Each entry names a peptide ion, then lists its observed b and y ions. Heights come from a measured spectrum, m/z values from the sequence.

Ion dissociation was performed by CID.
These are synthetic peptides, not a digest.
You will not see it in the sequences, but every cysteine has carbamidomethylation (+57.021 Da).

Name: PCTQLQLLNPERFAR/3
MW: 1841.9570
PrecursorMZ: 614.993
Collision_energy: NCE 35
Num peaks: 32
175.119 1 y1
197.116 1 y3 2+
246.156 2 y2
258.091 8 b2
275.166 3 y4 2+
359.138 3 b3
388.214 3 y6 2+
393.224 1 y3
445.236 5 y7 2+
487.197 6 b4
501.778 10 y8 2+
549.326 5 y4
558.320 13 y9 2+
600.281 8 b5
622.349 12 y10 2+
678.368 1 y5
678.891 15 y11 2+
728.340 4 b6
742.920 16 y12 2+
775.421 2 y6
793.444 100 y13 2+
799.411 2 b13 2+
834.930 2 b14 2+
841.424 3 b7
873.459 60 y14 2+
889.464 1 y7
954.508 1 b8
1002.548 1 y8
1068.551 1 b9
1115.632 1 y9
1243.691 1 y10
1294.646 1 b11

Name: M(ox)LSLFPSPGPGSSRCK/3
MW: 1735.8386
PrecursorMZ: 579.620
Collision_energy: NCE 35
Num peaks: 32
232.126 1 y3 2+
261.127 10 b2
307.143 1 y2
319.158 1 y5 2+
348.159 5 b3
396.195 2 y7 2+
461.243 3 b4
473.232 8 y9 2+
516.748 4 y10 2+
550.277 3 y4
565.275 30 y11 2+
608.311 5 b5
637.309 2 y5
638.809 20 y12 2+
694.330 18 y6
695.351 23 y13 2+
705.364 2 b6
715.858 2 b14 2+
738.867 100 y14 2+
791.383 3 y7
792.396 2 b7
795.409 10 y15 2+
795.874 10 b15 2+
848.404 1 y8
889.449 1 b8
945.457 1 y9
946.470 1 b9
1032.489 1 y10
1043.523 1 b10
1129.542 1 y11
1276.610 1 y12
1389.694 1 y13

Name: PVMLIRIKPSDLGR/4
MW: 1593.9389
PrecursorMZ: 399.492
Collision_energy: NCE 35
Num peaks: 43
173.116 1 y3 2+
175.119 3 y1
197.128 6 b2
232.140 5 y2
258.149 1 y7 3+
274.145 1 y5 2+
295.843 1 y8 3+
322.672 9 y6 2+
328.169 5 b3
345.224 14 y3
347.877 1 y9 3+
350.228 3 b9 3+
355.723 4 b6 2+
379.239 5 b10 3+
385.572 6 y10 3+
386.719 1 y7 2+
412.265 2 b7 2+
417.581 6 b11 3+
423.266 5 y11 3+
441.253 1 b4
443.261 1 y8 2+
455.276 2 b12 3+
460.251 7 y4
466.947 100 y12 3+
474.283 2 b13 3+
476.312 5 b8 2+
499.969 61 y13 3+
521.312 3 y9 2+
524.839 2 b9 2+
547.283 3 y5
554.337 1 b5
568.355 6 b10 2+
577.854 6 y10 2+
625.868 7 b11 2+
634.396 17 y11 2+
644.336 8 y6
682.410 1 b12 2+
699.916 2 y12 2+
710.438 1 b6
772.431 1 y7
823.522 1 b7
885.515 1 y8
951.617 1 b8

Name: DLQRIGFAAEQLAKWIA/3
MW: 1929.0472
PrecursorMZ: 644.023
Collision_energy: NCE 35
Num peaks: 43
203.139 2 y2
229.118 1 b2
257.143 1 b4 2+
259.160 1 y4 2+
313.685 1 b5 2+
342.195 1 b6 2+
351.221 1 y6 2+
357.177 1 b3
389.218 3 y3
415.730 1 b7 2+
451.248 1 b8 2+
479.771 1 y8 2+
486.767 1 b9 2+
513.278 1 b4
515.290 18 y9 2+
517.313 3 y4
550.809 1 y10 2+
588.350 5 y5
624.343 1 y11 2+
626.362 4 b5
671.859 7 b12 2+
683.383 1 b6
701.434 1 y6
707.378 18 b13 2+
787.446 1 y14 2+
829.493 1 y7
830.452 1 b7
851.475 1 y15 2+
864.465 100 b15 2+
901.489 1 b8
921.007 8 b16 2+
958.536 1 y8
972.526 1 b9
1029.573 1 y9
1100.610 1 y10
1101.569 1 b10
1229.627 1 b11
1247.678 1 y11
1304.700 1 y12
1342.711 1 b12
1413.749 2 b13
1417.784 1 y13
1541.844 1 b14

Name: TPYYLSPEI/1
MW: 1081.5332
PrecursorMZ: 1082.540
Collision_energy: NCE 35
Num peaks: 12
358.197 19 y3
362.171 6 b3
445.229 14 y4
525.234 26 b4
558.313 4 y5
638.318 50 b5
721.377 19 y6
725.350 100 b6
822.403 6 b7
884.440 3 y7
951.446 62 b8
981.493 1 y8

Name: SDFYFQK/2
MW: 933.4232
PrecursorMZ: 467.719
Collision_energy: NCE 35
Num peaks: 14
147.113 4 y1
203.066 27 b2
275.171 3 y2
293.155 1 y4 2+
350.135 13 b3
366.689 14 y5 2+
422.240 19 y3
424.203 2 y6 2+
513.198 7 b4
585.303 35 y4
660.266 4 b5
732.372 100 y5
788.325 10 b6
847.398 2 y6

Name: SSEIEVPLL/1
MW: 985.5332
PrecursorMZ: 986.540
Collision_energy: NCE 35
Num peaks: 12
304.114 1 b3
342.239 10 y3
417.198 3 b4
441.307 7 y4
546.241 10 b5
570.350 1 y5
645.309 100 b6
683.434 1 y6
742.362 4 b7
812.476 1 y7
855.446 22 b8
899.508 1 y8

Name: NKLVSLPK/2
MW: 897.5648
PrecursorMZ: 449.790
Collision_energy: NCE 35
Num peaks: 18
147.113 2 y1
228.152 1 b4 2+
243.145 18 b2
244.166 22 y2
272.179 1 y5 2+
328.211 1 b6 2+
356.229 21 b3
357.250 7 y3
376.737 1 b7 2+
392.768 18 y7 2+
444.282 13 y4
455.298 6 b4
542.330 3 b5
543.350 56 y5
655.414 14 b6
656.434 100 y6
752.466 2 b7
784.529 1 y7

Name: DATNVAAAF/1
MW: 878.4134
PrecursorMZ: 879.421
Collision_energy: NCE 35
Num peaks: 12
288.119 1 b3
308.160 1 y3
379.198 1 y4
402.162 1 b4
478.266 1 y5
501.230 10 b5
572.267 9 b6
592.309 1 y6
643.305 30 b7
693.357 2 y7
714.342 100 b8
764.394 1 y8

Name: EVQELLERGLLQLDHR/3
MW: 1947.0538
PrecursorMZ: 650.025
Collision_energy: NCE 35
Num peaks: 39
214.106 1 y3 2+
229.118 4 b2
312.178 48 y2
334.677 1 y5 2+
357.177 6 b3
391.219 17 y6 2+
427.205 20 y3
447.761 2 y7 2+
476.272 5 y8 2+
486.219 7 b4
499.269 5 b8 2+
527.780 19 b9 2+
540.289 38 y4
554.323 24 y9 2+
584.322 93 b10 2+
599.304 17 b5
618.844 43 y10 2+
640.864 39 b11 2+
668.347 48 y5
675.386 86 y11 2+
704.893 7 b12 2+
712.388 11 b6
731.928 68 y12 2+
761.435 4 b13 2+
781.432 41 y6
796.449 90 y13 2+
841.430 5 b7
860.479 100 y14 2+
887.478 14 b15 2+
894.516 1 y7
910.013 4 y15 2+
951.537 8 y8
997.531 13 b8
1054.553 34 b9
1107.638 1 y9
1167.637 16 b10
1280.721 6 b11
1408.779 3 b12
1636.891 1 b14